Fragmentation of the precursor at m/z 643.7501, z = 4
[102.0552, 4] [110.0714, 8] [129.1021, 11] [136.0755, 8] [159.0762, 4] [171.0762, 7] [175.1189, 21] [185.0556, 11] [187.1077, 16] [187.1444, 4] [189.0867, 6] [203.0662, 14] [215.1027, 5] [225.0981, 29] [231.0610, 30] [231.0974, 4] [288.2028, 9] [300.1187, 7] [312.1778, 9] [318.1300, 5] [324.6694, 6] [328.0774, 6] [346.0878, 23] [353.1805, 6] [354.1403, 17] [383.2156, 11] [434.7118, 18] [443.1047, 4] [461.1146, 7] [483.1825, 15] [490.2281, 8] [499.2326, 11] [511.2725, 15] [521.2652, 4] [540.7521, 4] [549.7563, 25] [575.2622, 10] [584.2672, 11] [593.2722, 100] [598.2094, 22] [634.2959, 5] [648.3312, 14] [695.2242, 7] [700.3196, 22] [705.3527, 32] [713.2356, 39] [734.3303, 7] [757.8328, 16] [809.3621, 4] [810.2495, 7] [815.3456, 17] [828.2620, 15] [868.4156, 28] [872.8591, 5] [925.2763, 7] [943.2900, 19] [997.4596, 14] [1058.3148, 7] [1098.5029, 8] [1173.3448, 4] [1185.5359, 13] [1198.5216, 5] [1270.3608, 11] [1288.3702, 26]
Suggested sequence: SHEEDDN(+0.98)DDDDVSTEYGHQAHR
Confidence in the match: high, 99%
Other contenders: nothing close
Mods: deamidation on N7; Theoretical neutral mass: 2570.9654 Da; Mass error: +2.3 ppm; Matched intensity: 91%; Backbone bonds with an ion: 20 of 21; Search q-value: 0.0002; Protein match: Sarcoplasmic reticulum histidine-rich calcium-binding protein (HRC, P23327); Position in protein: 299-320; Species: Homo sapiens
Matched peaks:
mz,ion
593.2722,y10(2+)
713.2356,b6
705.3527,y6
231.0610,DD internal
225.0981,b2
868.4156,y7
1288.3702,b11
549.7563,y9(2+)
346.0878,DDN(+0.98) internal
700.3196,y12(2+)
598.2094,b5
175.1189,y1
943.2900,b8
434.7118,y7(2+)
354.1403,b3
815.3456,y14(2+)
187.1077,VS internal
757.8328,y13(2+)
483.1825,b4
511.2725,y4
828.2620,b7
203.0662,DD-CO internal
997.4596,y8
648.3312,y5
1185.5359,y10
383.2156,y3
584.2672,y10-H2O(2+)
1270.3608,b11-H2O
499.2326,y8(2+)
312.1778,y2
1098.5029,y9
136.0755,Imm-Y
110.0714,Imm-H
490.2281,y8-H2O(2+)
925.2763,b8-H2O
461.1146,DDN(+0.98)D internal
1058.3148,b9
171.0762,ST-H2O internal
300.1187,STE-H2O internal
695.2242,b6-H2O
810.2495,b7-H2O
324.6694,y5(2+)
353.1805,y6(2+)
189.0867,ST internal
634.2959,y11-NH3(2+)
215.1027,DV internal
872.8591,y15(2+)
318.1300,STE internal
540.7521,y9-H2O(2+)
1173.3448,b10
231.0974,TE internal
102.0552,Imm-E

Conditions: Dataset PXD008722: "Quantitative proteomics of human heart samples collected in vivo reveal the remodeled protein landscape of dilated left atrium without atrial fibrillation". The sample was obtained from Homo sapiens. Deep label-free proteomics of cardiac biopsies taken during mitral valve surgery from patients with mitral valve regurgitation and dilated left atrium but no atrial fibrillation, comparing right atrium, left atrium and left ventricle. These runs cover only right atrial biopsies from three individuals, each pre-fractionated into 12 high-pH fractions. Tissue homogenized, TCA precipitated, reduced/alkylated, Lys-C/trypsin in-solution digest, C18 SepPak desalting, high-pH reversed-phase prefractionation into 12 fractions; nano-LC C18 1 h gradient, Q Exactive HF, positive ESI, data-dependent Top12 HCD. The enzyme used for digestion was trypsin. Method used for fragmentation: HCD.